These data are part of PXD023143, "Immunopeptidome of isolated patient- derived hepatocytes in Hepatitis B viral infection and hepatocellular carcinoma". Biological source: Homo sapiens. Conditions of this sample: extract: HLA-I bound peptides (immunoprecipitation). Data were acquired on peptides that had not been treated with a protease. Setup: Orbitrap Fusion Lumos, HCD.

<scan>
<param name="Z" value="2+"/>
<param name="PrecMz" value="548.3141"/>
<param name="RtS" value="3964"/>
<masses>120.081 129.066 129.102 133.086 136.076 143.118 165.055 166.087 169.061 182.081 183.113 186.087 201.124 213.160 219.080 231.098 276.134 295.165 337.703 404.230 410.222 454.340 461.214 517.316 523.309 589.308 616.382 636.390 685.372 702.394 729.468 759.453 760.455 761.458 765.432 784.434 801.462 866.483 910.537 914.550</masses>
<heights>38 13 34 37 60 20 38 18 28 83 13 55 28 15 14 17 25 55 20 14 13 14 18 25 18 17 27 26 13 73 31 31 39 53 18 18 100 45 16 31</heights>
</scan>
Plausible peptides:
  GQFQKIVLY (confident, 99%)
Calculated mass: 1094.6124 Da
Precursor error: +1.1 ppm
Matched intensity: 56%
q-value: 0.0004
Taxon: Homo sapiens
Measured neutral mass: 1094.614 Da
Order not shown by the fragments: G1-Q2, F3-Q4
Annotated peaks: 120.081 [F immonium]; 136.076 [Y immonium]; 169.061 [b2-NH3]; 182.081 [y1]; 186.087 [b2]; 213.160 [internal IV]; 276.134 [internal QF]; 295.165 [y2]; 404.230 [internal FQK]; 454.340 [internal KIVL]; 461.214 [b4]; 517.316 [internal FQKI]; 589.308 [b5]; 685.372 [b6-NH3]; 702.394 [b6]; 784.434 [b7-NH3]; 801.462 [b7]; 910.537 [y7]; 914.550 [b8]